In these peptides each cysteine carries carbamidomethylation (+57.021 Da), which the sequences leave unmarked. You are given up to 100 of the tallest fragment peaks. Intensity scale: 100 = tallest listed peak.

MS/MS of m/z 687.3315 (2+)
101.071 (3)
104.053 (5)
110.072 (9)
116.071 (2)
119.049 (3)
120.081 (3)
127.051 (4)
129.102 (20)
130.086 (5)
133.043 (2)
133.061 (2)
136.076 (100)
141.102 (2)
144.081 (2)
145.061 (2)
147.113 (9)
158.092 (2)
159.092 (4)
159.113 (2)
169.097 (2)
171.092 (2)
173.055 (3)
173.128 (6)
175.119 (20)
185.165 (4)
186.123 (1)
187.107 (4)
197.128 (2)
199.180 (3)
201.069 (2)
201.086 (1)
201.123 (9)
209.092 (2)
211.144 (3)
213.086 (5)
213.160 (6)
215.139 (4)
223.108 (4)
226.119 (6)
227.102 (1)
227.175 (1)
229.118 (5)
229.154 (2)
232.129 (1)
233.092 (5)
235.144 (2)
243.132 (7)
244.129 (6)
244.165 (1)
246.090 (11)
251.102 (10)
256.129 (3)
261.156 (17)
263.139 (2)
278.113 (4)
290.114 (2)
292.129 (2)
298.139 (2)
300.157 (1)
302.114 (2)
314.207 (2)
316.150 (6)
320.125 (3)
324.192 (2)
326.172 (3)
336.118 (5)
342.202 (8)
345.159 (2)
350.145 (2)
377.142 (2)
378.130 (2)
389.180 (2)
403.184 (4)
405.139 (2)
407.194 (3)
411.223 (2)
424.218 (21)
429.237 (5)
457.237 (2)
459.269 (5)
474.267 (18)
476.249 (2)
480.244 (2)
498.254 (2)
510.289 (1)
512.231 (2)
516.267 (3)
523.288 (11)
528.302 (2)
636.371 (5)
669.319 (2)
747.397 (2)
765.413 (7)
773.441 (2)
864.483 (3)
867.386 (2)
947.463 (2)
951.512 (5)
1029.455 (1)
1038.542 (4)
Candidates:
#1 GDYSSVEIVYNK	high
Precursor mass error: -1.9 ppm | Share of listed intensity explained: 63% | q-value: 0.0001 | Observed mass: 1372.648 Da
Peak identities:
y1-H2O 129.102
y1-NH3 130.086
imm(Y) 136.076
a2 145.061
y1 147.113
internal SV-CO 159.113
internal SV-H2O 169.097
b2 173.055
internal IV-CO 185.165
internal SV 187.107
internal VE-CO 201.123
internal IV 213.160
internal EI-CO 215.139
internal YS-CO 223.108
internal VE 229.118
internal YS-H2O 233.092
internal VY-CO 235.144
internal EI 243.132
y2-NH3 244.129
internal YS 251.102
y2 261.156
internal VY 263.139
internal YN 278.113
internal SVE-H2O 298.139
internal SVE 316.150
internal VEI-H2O 324.192
b3 336.118
internal VEI 342.202
internal SSVE 403.184
b4-H2O 405.139
y3-NH3 407.194
y3 424.218
internal SVEI 429.237
y4 523.288
y5 636.371
y6-H2O 747.397
y6 765.413
y7 864.483
y8 951.512
y9 1038.542

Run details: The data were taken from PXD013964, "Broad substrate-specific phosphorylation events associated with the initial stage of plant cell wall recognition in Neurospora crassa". The sample was obtained from Neurospora crassa. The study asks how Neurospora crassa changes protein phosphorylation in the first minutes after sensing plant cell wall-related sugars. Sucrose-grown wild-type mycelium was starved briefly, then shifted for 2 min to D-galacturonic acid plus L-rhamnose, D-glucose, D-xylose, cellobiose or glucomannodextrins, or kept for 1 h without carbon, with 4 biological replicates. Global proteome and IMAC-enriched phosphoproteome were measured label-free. Protease used: trypsin. These spectra were measured on Q Exactive.